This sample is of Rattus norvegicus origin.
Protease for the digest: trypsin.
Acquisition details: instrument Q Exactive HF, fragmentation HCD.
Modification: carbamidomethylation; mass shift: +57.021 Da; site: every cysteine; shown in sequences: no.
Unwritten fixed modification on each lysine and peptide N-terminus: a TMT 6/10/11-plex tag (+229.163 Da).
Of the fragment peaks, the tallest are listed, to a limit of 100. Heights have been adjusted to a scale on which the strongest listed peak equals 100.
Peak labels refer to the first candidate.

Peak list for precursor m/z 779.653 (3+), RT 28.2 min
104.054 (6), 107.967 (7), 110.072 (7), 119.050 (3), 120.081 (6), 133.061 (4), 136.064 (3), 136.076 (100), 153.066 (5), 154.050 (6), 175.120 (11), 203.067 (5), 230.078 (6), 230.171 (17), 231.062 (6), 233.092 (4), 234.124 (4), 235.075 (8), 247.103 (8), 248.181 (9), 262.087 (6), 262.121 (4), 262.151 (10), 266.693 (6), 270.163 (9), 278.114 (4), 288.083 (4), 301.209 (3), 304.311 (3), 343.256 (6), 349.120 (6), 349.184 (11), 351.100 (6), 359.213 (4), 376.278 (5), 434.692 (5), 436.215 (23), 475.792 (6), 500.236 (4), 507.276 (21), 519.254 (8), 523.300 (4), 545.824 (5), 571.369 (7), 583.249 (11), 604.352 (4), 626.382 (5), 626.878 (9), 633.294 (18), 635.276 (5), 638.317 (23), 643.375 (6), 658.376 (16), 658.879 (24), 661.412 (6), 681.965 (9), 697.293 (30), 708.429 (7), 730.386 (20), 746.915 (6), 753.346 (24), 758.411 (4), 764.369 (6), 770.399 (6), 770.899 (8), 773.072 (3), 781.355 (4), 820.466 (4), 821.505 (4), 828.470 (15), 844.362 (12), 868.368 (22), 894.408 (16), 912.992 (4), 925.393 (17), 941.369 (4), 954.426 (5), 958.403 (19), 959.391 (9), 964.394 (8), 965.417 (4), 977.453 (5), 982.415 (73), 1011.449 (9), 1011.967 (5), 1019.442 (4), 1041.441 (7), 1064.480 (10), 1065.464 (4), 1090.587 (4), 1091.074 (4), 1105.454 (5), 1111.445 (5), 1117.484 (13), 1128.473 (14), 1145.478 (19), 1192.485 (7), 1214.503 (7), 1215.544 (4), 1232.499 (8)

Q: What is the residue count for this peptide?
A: The peptide is 19 residues long.

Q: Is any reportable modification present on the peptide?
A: Yes, modified as follows: oxidation on M11 and oxidation on M15.

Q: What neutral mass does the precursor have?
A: Multiplying (m/z − 1.00728) by 3 gives a neutral mass of 2335.937 Da.

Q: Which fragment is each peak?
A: {"immonium Y": 136.076, "b8+": 982.415, "y6+": 697.293, "b5+": 753.346, "b4+": 638.317, "y4+": 436.215, "b6+": 868.368, "b3+": 507.276, "b9+": 1145.478, "y8+": 958.403, "y6-CH4SO+": 633.294, "b7+": 925.393, "intact tag": 230.171, "y8-CH4SO+": 894.408, "y10-CH4SO+": 1128.473, "a9+": 1117.484, "y7+": 844.362, "y1+": 175.120, "y5+": 583.249, "y3+": 349.184, "y2+": 262.151, "b10+": 1232.499, "b8-H2O+": 964.394, "internal SM[Oxidation]": 235.075, "y5-CH4SO+": 519.254, "y9-CH4SO+": 1041.441, "y10+": 1192.485, "b10-H2O+": 1214.503, "internal DGG": 230.078, "internal M[Oxidation]N": 262.087, "immonium F": 120.081, "immonium M": 104.054, "internal DD": 231.062, "internal SM[Oxidation]N": 349.120, "a8+": 954.426, "internal DD-CO": 203.067, "internal DDG": 288.083, "y8-NH3+": 941.369, "internal GGY": 278.114, "internal NF-CO": 234.124, "internal NF": 262.121}

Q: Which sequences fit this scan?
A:
#1 GGYMDDGGYSM[Oxidation]NFNM[Oxidation]SSSR | 0.99

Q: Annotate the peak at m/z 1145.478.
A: What appears at m/z 1145.478 is b9+, namely the first 9 residues (GGYMDDGGY), charge 1+.

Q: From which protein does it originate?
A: RNA binding motif protein, X-linked-like-1 (Rbmxl1, D4AE41), residues 123 to 141; the same sequence is also encoded elsewhere (other genes: 1).